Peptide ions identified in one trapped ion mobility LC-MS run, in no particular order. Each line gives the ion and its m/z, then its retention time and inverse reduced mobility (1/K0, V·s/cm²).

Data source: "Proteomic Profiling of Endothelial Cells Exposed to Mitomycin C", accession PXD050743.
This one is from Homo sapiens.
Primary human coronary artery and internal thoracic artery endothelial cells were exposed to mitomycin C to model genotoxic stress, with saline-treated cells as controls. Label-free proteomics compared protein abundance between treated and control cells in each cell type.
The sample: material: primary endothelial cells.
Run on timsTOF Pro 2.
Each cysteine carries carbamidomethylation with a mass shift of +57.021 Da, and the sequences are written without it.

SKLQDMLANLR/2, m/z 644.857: 37.5 min, 1/K0 0.982
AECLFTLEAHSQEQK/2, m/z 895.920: 25.0 min, 1/K0 1.159
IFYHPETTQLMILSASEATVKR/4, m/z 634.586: 44.9 min, 1/K0 0.950
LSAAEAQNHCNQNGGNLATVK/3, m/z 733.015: 11.9 min, 1/K0 0.936
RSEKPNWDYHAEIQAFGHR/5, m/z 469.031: 23.4 min, 1/K0 0.802
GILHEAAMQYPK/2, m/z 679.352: 20.5 min, 1/K0 0.981
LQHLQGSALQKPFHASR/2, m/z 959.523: 13.8 min, 1/K0 1.210
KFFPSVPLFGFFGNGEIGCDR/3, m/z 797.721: 61.5 min, 1/K0 0.941
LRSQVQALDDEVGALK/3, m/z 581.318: 29.7 min, 1/K0 0.771
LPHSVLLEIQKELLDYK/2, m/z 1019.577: 54.5 min, 1/K0 1.292
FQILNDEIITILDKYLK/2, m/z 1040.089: 63.2 min, 1/K0 1.295
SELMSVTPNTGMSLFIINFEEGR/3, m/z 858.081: 61.9 min, 1/K0 1.098
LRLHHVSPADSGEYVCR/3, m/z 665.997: 13.5 min, 1/K0 0.900
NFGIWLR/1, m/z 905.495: 32.9 min, 1/K0 1.147
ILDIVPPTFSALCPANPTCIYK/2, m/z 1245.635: 60.4 min, 1/K0 1.322
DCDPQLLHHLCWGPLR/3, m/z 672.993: 43.5 min, 1/K0 0.856
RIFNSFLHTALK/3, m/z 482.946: 29.2 min, 1/K0 0.787